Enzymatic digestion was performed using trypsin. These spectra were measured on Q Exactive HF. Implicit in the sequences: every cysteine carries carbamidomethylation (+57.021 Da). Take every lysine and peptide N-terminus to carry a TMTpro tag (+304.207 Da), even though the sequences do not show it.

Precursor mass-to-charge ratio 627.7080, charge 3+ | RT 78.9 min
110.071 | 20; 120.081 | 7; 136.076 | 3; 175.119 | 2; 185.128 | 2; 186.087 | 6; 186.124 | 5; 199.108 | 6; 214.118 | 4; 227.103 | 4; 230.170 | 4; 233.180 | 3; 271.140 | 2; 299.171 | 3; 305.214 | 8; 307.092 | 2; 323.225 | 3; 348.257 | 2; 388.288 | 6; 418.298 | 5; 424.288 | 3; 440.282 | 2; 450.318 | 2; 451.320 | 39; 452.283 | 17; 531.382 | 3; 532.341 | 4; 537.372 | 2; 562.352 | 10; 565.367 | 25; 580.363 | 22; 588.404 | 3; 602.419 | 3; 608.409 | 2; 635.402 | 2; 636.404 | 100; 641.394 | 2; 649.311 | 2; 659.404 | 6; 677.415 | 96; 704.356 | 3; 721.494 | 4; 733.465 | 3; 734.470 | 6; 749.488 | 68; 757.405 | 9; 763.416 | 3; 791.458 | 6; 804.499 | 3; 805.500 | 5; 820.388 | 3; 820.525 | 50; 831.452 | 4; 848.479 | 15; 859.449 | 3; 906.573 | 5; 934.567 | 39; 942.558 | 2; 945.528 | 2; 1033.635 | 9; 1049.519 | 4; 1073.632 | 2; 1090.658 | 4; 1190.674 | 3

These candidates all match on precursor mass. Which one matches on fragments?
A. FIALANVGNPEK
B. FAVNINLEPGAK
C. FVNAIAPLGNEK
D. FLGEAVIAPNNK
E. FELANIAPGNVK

The answer is A, FIALANVGNPEK. b and y ions that find a matching peak: 13 for A, 2 for B, 3 for C, 3 for D and 2 for E.

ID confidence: 99%
Identified fragments: 120.081 = Imm-F, 185.128 = int(IA), 186.087 = int(AN), 186.124 = int(NV-CO), 199.108 = int(PE-CO), 214.118 = int(NV), 227.103 = int(PE), 271.140 = int(NVG), 299.171 = int(LAN), 305.214 = whole tag, 424.288 = a1, 451.320 = y1, 452.283 = b1, 537.372 = a2, 562.352 = y2-H2O, 565.367 = b2, 580.363 = y2, 608.409 = a3, 636.404 = b3, 659.404 = y3-H2O, 677.415 = y3, 721.494 = a4, 749.488 = b4, 791.458 = y4, 820.525 = b5, 831.452 = y5-NH3, 848.479 = y5, 906.573 = a6, 934.567 = b6, 1033.635 = b7, 1073.632 = b8-NH3, 1090.658 = b8